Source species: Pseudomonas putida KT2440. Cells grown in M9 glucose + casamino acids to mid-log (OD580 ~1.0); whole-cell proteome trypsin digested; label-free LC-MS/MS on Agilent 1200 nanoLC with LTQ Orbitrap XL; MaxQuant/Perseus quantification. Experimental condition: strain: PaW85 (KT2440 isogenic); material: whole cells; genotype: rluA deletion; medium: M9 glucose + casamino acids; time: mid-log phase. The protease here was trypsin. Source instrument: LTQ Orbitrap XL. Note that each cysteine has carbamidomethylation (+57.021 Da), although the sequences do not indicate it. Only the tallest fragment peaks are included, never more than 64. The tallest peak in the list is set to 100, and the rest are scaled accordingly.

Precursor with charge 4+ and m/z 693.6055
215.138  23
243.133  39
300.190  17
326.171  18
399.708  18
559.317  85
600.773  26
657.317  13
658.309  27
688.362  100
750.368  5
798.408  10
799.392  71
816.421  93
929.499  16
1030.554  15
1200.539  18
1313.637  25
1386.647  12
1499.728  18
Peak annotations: int. TL at 215.138; int. LE at 243.133; b3 at 300.190; y7-H2O++ at 399.708; y5 at 559.317; b12++ at 658.309; y6 at 688.362; b14++ at 750.368; y7-H2O at 798.408; y7-NH3 at 799.392; y7 at 816.421; y8 at 929.499; y9 at 1030.554; b13 at 1386.647; b14 at 1499.728
Assignment: SVLEAENSAEREALLETLQEGQQVK, high
Modifications: none; Precursor mass error: -2.0 ppm; Protein's organism: Pseudomonas putida; Observed mass: 2770.393 Da; Stretches of unproven order: S1-L3, E4-E12, L15-E16, G21-K25